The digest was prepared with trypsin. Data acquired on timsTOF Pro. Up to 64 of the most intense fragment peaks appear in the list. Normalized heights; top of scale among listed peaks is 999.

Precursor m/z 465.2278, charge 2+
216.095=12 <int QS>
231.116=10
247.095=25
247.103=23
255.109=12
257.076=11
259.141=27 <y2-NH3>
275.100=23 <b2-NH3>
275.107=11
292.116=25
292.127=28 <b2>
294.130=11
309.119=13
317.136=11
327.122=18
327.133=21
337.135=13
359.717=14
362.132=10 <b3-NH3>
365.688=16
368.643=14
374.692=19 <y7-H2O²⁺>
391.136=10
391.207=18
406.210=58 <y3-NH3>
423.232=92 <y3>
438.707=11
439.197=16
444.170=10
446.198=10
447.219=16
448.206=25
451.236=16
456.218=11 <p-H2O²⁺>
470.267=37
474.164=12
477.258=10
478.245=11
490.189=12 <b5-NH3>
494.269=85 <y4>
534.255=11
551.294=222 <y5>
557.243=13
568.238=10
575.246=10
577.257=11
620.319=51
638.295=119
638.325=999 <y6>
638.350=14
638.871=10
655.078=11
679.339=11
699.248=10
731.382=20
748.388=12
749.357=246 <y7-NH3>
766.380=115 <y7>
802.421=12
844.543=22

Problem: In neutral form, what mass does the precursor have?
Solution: Computed: 928.441 Da. Method: (m/z − 1.00728) × 2.

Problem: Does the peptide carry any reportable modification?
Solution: The answer is no.

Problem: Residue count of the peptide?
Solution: Residues: 8.

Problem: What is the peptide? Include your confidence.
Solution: YQSGAFTR [99%]

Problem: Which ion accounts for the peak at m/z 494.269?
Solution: Assignment for m/z 494.269: y4, i.e. the last 4 residues (AFTR), charge 1+.

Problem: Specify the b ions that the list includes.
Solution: b2.

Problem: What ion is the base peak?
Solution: m/z 638.325: y6, the last 6 residues (SGAFTR), charge 1+.

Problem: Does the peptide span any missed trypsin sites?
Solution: It has none.